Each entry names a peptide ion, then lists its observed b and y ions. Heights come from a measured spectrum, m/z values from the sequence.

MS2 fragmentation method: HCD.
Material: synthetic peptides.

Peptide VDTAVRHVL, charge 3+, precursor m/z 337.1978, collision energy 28
132.102 140 [y1]
215.103 130 [b2]
231.170 230 [y2]
312.203 60 [y5 2+]
347.722 220 [y6 2+]
368.229 90 [y3]
387.187 20 [b4]
390.212 240 [b7 2+]
398.245 370 [y7 2+]
455.759 549 [y8 2+]
524.330 350 [y4]
623.399 599 [y5]
642.357 60 [b6]
694.436 999 [y6]
779.416 100 [b7]
795.484 30 [y7]

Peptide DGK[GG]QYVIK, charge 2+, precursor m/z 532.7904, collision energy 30
147.113 999 [y1]
173.056 50 [b2]
260.197 799 [y2]
359.265 300 [y3]
415.194 470 [b3]
446.766 519 [y6 2+]
475.277 390 [y7 2+]
522.329 420 [y4]
543.252 90 [b4]
650.387 889 [y5]
706.315 120 [b5]
805.384 240 [b6]
892.525 90 [y6]
918.468 150 [b7]
949.547 40 [y7]

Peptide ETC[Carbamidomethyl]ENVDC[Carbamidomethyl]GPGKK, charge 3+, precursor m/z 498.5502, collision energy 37
147.113 220 [y1]
215.145 90 [y4 2+]
231.098 50 [b2]
243.655 50 [y5 2+]
275.208 100 [y2]
323.671 240 [y6 2+]
332.229 110 [y3]
381.184 140 [y7 2+]
391.128 50 [b3]
429.282 529 [y4]
430.718 130 [y8 2+]
486.303 679 [y5]
487.740 130 [y9 2+]
520.171 30 [b4]
552.261 90 [y10 2+]
632.276 100 [y11 2+]
634.214 40 [b5]
646.334 809 [y6]
682.800 10 [y12 2+]
761.361 999 [y7]
860.429 240 [y8]
974.472 210 [y9]
1103.515 50 [y10]

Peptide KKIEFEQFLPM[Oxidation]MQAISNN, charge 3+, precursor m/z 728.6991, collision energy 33
129.102 430 [b2 2+]
133.061 999 [y1]
247.104 290 [y2]
257.197 90 [b2]
334.136 250 [y3]
370.281 80 [b3]
388.221 20 [b6 2+]
447.220 30 [y4]
452.250 100 [b7 2+]
499.324 80 [b4]
525.785 120 [b8 2+]
582.327 160 [b9 2+]
630.853 40 [b10 2+]
646.392 90 [b5]
704.371 220 [b11 2+]
769.891 60 [b12 2+]
833.920 90 [b13 2+]
869.439 240 [b14 2+]
903.493 140 [b7]
925.981 30 [b15 2+]
1021.444 80 [y9]
1050.562 160 [b8]
1163.646 320 [b9]